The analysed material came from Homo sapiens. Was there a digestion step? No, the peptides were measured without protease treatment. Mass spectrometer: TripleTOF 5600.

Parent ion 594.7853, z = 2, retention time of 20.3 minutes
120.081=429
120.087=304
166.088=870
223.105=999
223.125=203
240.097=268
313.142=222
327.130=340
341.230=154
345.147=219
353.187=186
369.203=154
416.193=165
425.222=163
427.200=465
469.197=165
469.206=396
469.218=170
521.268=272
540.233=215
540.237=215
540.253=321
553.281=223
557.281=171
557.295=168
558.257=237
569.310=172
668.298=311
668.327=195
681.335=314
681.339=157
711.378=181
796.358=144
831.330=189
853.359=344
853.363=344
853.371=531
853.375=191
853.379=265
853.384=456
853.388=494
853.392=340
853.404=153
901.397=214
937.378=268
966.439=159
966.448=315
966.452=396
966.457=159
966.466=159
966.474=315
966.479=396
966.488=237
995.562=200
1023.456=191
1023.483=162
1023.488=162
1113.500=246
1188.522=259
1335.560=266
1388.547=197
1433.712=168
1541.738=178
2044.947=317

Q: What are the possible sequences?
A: DPGAQAQQGLGF (very strong)

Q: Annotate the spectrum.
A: 120.081 F immonium, 166.088 y1, 223.105 y2, 469.206 b5, 521.268 y5, 540.237 b6, 668.298 b7, 796.358 b8, 853.379 b9, 966.466 b10, 1023.483 b11